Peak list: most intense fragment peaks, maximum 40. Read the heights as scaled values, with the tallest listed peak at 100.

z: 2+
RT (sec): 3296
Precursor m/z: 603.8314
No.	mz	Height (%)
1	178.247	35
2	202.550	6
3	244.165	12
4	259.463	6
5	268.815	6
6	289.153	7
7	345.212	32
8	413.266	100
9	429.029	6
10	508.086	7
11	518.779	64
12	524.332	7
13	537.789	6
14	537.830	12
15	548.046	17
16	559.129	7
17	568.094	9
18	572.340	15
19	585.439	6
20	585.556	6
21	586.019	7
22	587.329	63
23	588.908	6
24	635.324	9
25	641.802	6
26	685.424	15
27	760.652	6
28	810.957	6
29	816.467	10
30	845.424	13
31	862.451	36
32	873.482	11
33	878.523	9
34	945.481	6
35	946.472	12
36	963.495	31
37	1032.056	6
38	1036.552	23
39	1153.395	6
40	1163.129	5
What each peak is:
ion	m/z
y2	244.17
y3	345.21
y9++	518.78
y5	572.34
b6	635.32
y6	685.42
y7	816.47
b8-NH3	845.42
b8	862.45
y8	873.48
b9-H2O	945.48
b9-NH3	946.47
b9	963.50
y9	1036.55
Candidate sequences: {"AVYGMLNLTPK": "firm"}
Precursor mass error: +0.3 ppm
Share of listed intensity explained: 44%
Stretches of unproven order: A1-V2, N7-L8, P10-K11

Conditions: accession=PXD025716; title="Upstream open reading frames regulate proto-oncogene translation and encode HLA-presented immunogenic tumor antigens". Species: Homo sapiens. Conditions of this sample: material: CD34-enriched hematopoietic progenitor cells from mobilized blood; clinical group: benign (no hematological malignancy); extract: HLA class I peptides (W6/32 immunoaffinity); method: nano-LC-MS/MS, Orbitrap Fusion Lumos, CID, positive. Sample preparation did not include digestion with a protease. Fragmentation | CID.